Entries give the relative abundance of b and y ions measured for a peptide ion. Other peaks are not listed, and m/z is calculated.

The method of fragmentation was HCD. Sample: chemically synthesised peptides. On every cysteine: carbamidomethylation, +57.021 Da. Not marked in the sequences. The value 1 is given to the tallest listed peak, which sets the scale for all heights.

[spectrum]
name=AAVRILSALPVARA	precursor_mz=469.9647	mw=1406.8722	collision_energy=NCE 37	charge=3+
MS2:
143.081 0.02 = b2; 246.156 0.03 = y2; 257.161 0.27 = y5++
317.193 0.15 = y3; 398.251 0.06 = b4; 416.262 0.25 = y4
511.335 0.03 = b5; 513.314 1.00 = y5; 624.419 0.03 = b6
626.398 0.03 = y6; 633.406 0.02 = y12++; 697.436 0.01 = y7
711.451 0.15 = b7; 782.488 0.39 = b8; 784.468 0.02 = y8
895.572 0.04 = b9

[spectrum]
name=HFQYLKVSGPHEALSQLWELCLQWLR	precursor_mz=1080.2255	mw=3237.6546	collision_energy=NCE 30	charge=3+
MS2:
175.119 0.26 = y1; 285.135 1.00 = b2; 288.203 0.04 = y2
413.193 0.17 = b3; 474.282 0.22 = y3; 576.257 0.26 = b4
602.341 0.17 = y4; 647.838 0.17 = b11++; 689.341 0.22 = b5
712.359 0.52 = b12++; 715.425 0.17 = y5; 747.878 0.61 = b13++
804.420 0.57 = b14++; 817.436 0.13 = b6; 847.936 0.30 = b15++
875.456 0.48 = y6; 911.965 0.43 = b16++; 968.507 0.57 = b17++
988.540 0.48 = y7; 1003.536 0.09 = b8; 1060.557 0.13 = b9
1061.547 0.22 = b18++; 1117.582 0.70 = y8; 1118.570 0.35 = y18++
1126.068 0.26 = b19++; 1182.610 0.09 = b20++; 1211.620 0.09 = y20++
1275.668 0.13 = y21++; 1303.662 0.96 = y9; 1413.742 0.04 = y23++
1416.746 0.39 = y10; 1477.771 0.13 = y24++; 1544.804 0.13 = y11
1631.836 0.35 = y12; 1744.920 0.04 = y13

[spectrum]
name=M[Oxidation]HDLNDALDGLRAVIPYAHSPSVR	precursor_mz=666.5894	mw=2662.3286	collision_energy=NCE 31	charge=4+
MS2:
175.119 0.22 = y1; 257.110 0.07 = b4++; 285.102 0.36 = b2
341.685 0.53 = y6++; 361.219 0.03 = y3; 377.204 0.19 = y7++
400.129 0.17 = b3; 458.272 0.86 = y4; 458.735 0.03 = y8++
507.262 0.43 = y9++; 513.213 0.09 = b4; 541.642 0.29 = y15+++
545.304 1.00 = y5; 563.804 0.09 = y10++; 613.338 0.03 = y11++
641.358 0.10 = y18+++; 661.332 0.03 = b18+++; 679.701 0.03 = y19+++
682.363 0.55 = y6; 707.018 0.07 = b19+++; 717.715 0.09 = y20+++
719.841 0.17 = b13++; 736.029 0.09 = b20+++; 742.282 0.09 = b6
753.400 0.36 = y7; 755.410 0.14 = y21+++; 769.375 0.38 = b14++
793.752 0.16 = y22+++; 811.960 0.14 = y15++; 813.320 0.05 = b7
825.917 0.67 = b15++; 830.413 0.03 = b23+++; 839.438 0.14 = y23+++
869.473 0.10 = y16++; 874.443 0.05 = b16++; 916.464 0.14 = y8
926.015 0.07 = y17++; 955.975 0.12 = b17++; 961.534 0.05 = y18++
991.494 0.16 = b18++; 1013.516 0.29 = y9; 1019.047 0.05 = y19++
1041.431 0.07 = b9; 1076.069 0.09 = y20++; 1103.539 0.03 = b20++
1126.600 0.05 = y10; 1132.611 0.02 = y21++

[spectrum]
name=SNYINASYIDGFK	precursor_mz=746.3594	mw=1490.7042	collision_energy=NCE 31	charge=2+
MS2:
147.113 0.11 = y1; 202.082 1.00 = b2; 294.181 0.03 = y2
351.203 0.22 = y3; 365.146 0.68 = b3; 466.230 0.20 = y4
478.230 0.04 = b4; 579.314 0.14 = y5; 663.310 0.03 = b6
742.377 0.12 = y6; 829.409 0.31 = y7; 900.446 0.25 = y8
1014.489 0.75 = y9; 1127.573 0.30 = y10; 1290.636 0.10 = y11

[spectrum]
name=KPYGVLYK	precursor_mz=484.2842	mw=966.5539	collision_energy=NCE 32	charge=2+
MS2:
147.113 0.38 = y1; 226.155 0.10 = b2; 310.176 0.28 = y2
389.218 0.20 = b3; 420.237 0.37 = y7++; 423.260 0.17 = y3
446.240 0.01 = b4; 522.329 0.03 = y4; 545.308 0.11 = b5
579.350 0.20 = y5; 658.392 0.25 = b6; 742.413 0.30 = y6
821.456 0.16 = b7; 839.466 1.00 = y7